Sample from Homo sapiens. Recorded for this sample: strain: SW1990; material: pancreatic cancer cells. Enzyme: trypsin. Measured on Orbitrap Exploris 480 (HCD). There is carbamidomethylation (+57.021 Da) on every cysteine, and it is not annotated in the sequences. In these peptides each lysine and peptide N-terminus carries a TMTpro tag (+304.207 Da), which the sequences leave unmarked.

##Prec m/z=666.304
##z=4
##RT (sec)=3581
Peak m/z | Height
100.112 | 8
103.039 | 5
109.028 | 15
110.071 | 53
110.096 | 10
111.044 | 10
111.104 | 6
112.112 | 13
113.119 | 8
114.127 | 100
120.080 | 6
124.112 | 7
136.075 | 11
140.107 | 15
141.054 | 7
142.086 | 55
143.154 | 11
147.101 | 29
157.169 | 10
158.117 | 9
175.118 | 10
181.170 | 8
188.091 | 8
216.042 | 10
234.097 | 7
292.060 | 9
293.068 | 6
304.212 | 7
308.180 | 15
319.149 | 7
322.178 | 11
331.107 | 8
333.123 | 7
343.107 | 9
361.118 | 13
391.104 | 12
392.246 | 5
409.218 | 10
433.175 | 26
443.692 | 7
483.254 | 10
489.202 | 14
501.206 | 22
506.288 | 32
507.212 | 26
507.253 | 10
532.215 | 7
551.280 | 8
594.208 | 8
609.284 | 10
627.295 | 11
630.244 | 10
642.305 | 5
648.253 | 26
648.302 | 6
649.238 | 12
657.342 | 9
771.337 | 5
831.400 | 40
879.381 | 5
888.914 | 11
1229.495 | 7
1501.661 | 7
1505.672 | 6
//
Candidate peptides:
  SNHY(+79.97)DPEEDEEYYRK 90%
Elemental formula: C101[13C]14H167N24[15N]4O42P | Calculated mass: 2661.1881 Da | Explained intensity: 24% | Bonds covered: 6 of 14 | Protein match: Tight junction protein 1 (TJP1, Q07157) | Position in protein: 1343-1357 | Organism: Homo sapiens | Measured neutral mass: 2661.187 Da
Identified fragments:
ion	m/z
immonium H	110.07
immonium Y	136.08
immonium Y(ph)	216.04
y2(2+)	304.21
b3(2+)	322.18
b1	392.25
b4(2+)	443.69
b5(2+)	501.21
b2	506.29
y10(2+)	831.40
y11(2+)	888.91